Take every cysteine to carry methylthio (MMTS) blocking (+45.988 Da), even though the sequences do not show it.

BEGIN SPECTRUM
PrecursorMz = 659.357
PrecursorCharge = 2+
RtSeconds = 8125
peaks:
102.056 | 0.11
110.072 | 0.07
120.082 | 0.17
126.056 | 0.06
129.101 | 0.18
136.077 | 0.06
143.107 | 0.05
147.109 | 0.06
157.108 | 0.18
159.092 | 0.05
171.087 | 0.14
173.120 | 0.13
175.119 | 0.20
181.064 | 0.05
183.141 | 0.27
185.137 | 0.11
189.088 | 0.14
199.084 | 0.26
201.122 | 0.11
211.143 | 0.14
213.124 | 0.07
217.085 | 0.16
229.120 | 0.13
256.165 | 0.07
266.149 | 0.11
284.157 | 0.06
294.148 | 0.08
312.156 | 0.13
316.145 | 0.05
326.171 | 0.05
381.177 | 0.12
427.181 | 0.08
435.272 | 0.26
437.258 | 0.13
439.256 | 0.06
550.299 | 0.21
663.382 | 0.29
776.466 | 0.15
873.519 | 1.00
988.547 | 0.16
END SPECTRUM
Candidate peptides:
1) ESLDPLLDFLR (99%)
Mods: none
Monoisotopic mass: 1316.6976 Da
Bond coverage: 7 of 10
Observed mass: 1316.699 Da
Order not shown by the fragments: E1-L3, F9-L10
Explained peaks: 873.519 (y(7)) | 663.382 (y(5)) | 435.272 (y(3)) | 550.299 (y(4)) | 175.119 (y(1)) | 157.108 (y(1)-H2O) | 120.082 (imm F) | 988.547 (y(8)) | 776.466 (y(6)) | 211.143 (int. PL) | 189.088 (a(2)) | 312.156 (b(3)-H2O) | 229.120 (int. LD) | 201.122 (int. SL) | 102.056 (a(1)) | 427.181 (b(4)-H2O) | 439.256 (int. LDPL) | 326.171 (int. LDP)

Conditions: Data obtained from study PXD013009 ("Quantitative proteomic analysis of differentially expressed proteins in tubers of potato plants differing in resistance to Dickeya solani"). The sample material stems from Solanum tuberosum. The study compares tuber proteomes of potato cultivars and diploid Solanum hybrid clones that are highly resistant or susceptible to the soft-rot bacterium Dickeya solani. Tubers were wounded and inoculated with bacteria, mock-inoculated with water, or left intact, and sampled 8 hours later for label-free proteomics. Sample conditions: material: tuber tissue. Digestion enzyme: trypsin. Data were collected on Q Exactive.